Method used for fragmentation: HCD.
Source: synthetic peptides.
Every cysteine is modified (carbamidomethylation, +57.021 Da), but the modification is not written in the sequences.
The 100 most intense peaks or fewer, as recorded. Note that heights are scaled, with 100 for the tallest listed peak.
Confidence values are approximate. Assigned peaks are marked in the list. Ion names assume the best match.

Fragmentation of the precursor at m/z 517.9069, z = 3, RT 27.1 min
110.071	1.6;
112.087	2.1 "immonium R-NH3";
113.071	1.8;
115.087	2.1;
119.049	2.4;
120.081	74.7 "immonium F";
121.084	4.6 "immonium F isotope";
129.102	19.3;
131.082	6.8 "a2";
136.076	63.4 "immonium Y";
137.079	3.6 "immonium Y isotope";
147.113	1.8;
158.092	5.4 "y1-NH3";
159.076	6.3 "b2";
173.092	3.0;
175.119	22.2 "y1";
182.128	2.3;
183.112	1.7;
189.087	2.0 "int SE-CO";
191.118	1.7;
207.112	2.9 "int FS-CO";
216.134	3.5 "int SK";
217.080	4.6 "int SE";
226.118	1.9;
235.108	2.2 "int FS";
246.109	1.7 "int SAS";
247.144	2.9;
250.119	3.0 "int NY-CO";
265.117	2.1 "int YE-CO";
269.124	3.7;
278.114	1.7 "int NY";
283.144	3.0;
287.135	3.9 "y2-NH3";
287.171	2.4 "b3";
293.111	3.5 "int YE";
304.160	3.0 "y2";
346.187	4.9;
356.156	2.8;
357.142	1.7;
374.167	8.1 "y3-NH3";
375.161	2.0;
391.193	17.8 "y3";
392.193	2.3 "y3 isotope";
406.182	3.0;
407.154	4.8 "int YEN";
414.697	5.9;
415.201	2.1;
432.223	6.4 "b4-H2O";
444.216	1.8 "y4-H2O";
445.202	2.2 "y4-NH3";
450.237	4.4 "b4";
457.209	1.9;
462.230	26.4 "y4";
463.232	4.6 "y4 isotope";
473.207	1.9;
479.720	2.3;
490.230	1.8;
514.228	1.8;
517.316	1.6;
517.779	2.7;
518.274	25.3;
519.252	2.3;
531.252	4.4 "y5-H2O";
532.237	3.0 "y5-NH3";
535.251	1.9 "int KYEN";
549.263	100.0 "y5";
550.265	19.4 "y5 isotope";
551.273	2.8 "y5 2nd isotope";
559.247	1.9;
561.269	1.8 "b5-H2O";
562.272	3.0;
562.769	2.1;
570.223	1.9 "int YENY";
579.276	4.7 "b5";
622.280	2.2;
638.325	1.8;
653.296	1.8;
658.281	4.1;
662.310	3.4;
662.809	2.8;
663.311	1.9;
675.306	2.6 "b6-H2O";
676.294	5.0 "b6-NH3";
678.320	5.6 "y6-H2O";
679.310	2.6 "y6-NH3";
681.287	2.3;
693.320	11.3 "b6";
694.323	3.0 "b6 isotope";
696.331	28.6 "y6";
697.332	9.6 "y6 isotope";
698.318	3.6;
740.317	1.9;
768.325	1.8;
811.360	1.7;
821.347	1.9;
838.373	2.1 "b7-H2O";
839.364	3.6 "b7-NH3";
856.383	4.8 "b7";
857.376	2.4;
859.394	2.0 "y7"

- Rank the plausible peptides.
  1. ASKYENYFSASER: 99%